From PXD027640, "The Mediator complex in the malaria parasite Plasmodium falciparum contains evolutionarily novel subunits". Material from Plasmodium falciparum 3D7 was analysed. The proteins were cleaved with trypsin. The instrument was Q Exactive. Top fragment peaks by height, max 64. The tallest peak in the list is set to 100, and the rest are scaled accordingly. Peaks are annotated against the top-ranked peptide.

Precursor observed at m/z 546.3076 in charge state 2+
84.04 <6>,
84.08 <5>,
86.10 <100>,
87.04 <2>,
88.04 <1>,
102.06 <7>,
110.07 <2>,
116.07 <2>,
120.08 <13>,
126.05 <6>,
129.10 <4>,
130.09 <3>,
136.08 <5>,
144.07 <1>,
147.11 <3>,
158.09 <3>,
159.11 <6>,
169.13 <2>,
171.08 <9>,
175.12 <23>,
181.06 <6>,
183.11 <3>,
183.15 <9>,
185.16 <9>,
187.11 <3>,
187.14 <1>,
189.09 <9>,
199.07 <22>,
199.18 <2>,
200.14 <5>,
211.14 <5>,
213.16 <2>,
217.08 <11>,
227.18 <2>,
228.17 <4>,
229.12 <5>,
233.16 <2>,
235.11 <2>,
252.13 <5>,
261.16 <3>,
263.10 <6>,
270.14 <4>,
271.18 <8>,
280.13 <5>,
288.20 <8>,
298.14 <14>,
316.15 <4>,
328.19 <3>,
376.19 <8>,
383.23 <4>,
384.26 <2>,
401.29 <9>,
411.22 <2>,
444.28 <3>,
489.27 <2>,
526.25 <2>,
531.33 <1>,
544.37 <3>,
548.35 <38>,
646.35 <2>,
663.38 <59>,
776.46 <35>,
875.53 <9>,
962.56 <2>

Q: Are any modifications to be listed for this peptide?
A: No, none.

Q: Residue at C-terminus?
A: Residue: arginine (R).

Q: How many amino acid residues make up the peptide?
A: Peptide length = 9 residues.

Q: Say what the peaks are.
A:
175.12: y(1)
288.20: y(2)
401.29: y(3)
548.35: y(4)
663.38: y(5)
776.46: y(6)
875.53: y(7)
962.56: y(8)
217.08: b(2)
316.15: b(3)
158.09: y(1)-NH3
271.18: y(2)-NH3
384.26: y(3)-NH3
531.33: y(4)-NH3
646.35: y(5)-NH3
199.07: b(2)-H2O
298.14: b(3)-H2O
411.22: b(4)-H2O
526.25: b(5)-H2O
102.06: a(1)
189.09: a(2)
159.11: internal SV-CO
185.16: internal VI-CO
187.11: internal SV
199.18: internal IL-CO
213.16: internal VI
227.18: internal IL
229.12: internal ID
233.16: internal FI-CO
235.11: internal DF-CO
261.16: internal FI
263.10: internal DF
328.19: internal VID
376.19: internal IDF
489.27: internal IDFI
84.04: immonium E-H2O
86.10: immonium L/I
88.04: immonium D
120.08: immonium F

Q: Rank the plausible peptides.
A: ESVIDFILR
ID confidence: 99%

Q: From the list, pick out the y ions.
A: y1, y2, y3, y4, y5, y6, y7 and y8.

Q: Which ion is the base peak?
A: The m/z 86.10 peak is immonium L/I, meaning the immonium ion of leucine or isoleucine.